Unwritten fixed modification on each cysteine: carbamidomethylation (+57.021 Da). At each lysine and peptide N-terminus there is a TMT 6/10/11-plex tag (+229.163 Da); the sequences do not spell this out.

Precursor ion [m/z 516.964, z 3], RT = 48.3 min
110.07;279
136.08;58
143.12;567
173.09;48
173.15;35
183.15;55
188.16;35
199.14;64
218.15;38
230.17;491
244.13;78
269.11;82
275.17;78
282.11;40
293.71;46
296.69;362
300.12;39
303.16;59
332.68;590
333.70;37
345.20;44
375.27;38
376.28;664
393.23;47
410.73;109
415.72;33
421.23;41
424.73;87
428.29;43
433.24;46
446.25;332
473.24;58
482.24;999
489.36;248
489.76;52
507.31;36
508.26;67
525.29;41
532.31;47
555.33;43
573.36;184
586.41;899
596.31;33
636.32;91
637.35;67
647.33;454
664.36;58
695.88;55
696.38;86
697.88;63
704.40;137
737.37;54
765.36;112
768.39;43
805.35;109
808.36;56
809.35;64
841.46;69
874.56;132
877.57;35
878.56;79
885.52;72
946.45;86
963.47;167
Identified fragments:
  376.28 y1
  489.36 y2
  586.41 y3
  293.71 y3²⁺
  885.52 y6
  393.23 b1
  275.17 b2²⁺
  664.36 b3
  332.68 b3²⁺
  424.73 b5²⁺
  963.47 b6
  482.24 b6²⁺
  532.31 b2-NH3
  647.33 b3-NH3
  415.72 b5-H2O²⁺
  946.45 b6-NH3
  473.24 b6-H2O²⁺
  282.11 internal DPS-H2O
  300.12 internal DPS
  136.08 immonium Y
  230.17 whole tag
What it could be:
1) YRDPSDPLK - 99%
PTMs: only the fixed ones | Calculated monoisotopic mass: 1547.8713 Da | Share of listed intensity explained: 56% | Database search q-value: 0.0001 | Observed mass: 1547.870 Da | Order not shown by the fragments: P4-S5

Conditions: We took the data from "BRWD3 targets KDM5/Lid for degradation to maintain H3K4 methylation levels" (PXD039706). Organism of origin: Drosophila melanogaster. Recorded for this sample: material: embryos; time: 18-24 h after egg laying; extract: anti-HA immunoprecipitation; mixed conditions: BRWD3-HA IP and Oregon-R control IP, 3 replicates each. The sample was digested using trypsin. Instrument used: Orbitrap Fusion. Fragmentation used: HCD.